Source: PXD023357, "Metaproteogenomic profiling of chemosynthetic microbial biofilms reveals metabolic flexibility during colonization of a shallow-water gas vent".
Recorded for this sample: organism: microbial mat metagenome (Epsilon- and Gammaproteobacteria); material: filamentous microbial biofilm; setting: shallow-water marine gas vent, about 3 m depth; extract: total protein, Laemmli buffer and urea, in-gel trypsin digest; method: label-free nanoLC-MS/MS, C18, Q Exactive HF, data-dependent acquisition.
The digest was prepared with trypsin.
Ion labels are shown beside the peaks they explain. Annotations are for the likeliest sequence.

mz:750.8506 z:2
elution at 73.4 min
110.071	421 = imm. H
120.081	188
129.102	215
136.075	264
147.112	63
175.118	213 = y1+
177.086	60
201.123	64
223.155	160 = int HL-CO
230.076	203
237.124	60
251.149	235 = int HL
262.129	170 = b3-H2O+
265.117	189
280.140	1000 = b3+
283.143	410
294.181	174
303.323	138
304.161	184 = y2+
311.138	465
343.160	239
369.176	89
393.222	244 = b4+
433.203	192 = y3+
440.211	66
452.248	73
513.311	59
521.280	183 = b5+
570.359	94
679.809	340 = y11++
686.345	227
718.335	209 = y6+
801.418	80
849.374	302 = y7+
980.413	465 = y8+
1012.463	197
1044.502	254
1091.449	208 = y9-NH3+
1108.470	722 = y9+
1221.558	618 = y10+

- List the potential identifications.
  AAHLQMMAVDEER - 99%

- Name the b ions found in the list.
  b3, b4 and b5.

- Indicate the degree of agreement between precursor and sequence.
  Calculation gives m/z 750.8503, hence an error of +0.4 ppm.

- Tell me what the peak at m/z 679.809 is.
  The ion at m/z 679.809 is y11++, corresponding to the last 11 residues (HLQMMAVDEER), charge 2+.

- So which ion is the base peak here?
  The ion at m/z 280.140 is b3+, corresponding to the first 3 residues (AAH), charge 1+.